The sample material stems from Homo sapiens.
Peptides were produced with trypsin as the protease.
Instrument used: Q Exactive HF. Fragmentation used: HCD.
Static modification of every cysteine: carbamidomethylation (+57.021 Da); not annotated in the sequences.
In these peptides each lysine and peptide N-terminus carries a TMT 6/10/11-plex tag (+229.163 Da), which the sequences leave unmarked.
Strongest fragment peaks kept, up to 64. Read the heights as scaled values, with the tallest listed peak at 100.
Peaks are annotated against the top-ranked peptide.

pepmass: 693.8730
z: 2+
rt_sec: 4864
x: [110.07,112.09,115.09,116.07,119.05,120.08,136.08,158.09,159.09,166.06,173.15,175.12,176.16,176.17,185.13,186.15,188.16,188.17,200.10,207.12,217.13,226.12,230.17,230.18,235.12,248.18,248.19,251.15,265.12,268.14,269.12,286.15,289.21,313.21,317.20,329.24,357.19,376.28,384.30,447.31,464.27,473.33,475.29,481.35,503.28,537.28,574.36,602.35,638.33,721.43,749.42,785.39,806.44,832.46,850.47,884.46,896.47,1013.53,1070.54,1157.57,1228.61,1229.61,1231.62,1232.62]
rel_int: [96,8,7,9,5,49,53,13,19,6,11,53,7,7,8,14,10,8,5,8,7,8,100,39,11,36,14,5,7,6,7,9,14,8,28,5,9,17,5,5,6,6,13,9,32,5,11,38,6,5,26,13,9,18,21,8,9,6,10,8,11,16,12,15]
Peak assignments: 175.12 [y1 +R] | 537.28 [y4 +YAQ] | 638.33 [y5 +T] | 785.39 [y6 +F] | 884.46 [y7 +V] | 1070.54 [y8 +W] | 317.20 [b1 +S] | 503.28 [b2 +W] | 602.35 [b3 +V] | 749.42 [b4 +F] | 850.47 [b5 +T] | 1013.53 [b6 +Y] | 158.09 [y1-NH3] | 286.15 [y2-NH3] | 357.19 [y3-NH3] | 832.46 [b5-H2O] | 289.21 [a1] | 475.29 [a2] | 574.36 [a3] | 721.43 [a4] | 200.10 [AQ internal] | 265.12 [TY internal] | 112.09 [imm(R-NH3)] | 120.08 [imm(F)] | 136.08 [imm(Y)] | 159.09 [imm(W)] | 230.17 [whole tag]
Candidate: SWVFTYAQR
Match confidence: 0.99
Mods: only the fixed ones
Chemical formula: C63[13C]4H96N15[15N]O16
Calculated monoisotopic mass: 1385.7295 Da
Precursor mass error: +1.4 ppm
Explained intensity: 55%
Cleavages seen: 7 of 8
From protein: SPRY domain-containing protein 4 (SPRYD4, Q8WW59)
Location: 121-129
Precursor neutral mass: 1385.731 Da
Order not shown by the fragments: A7-Q8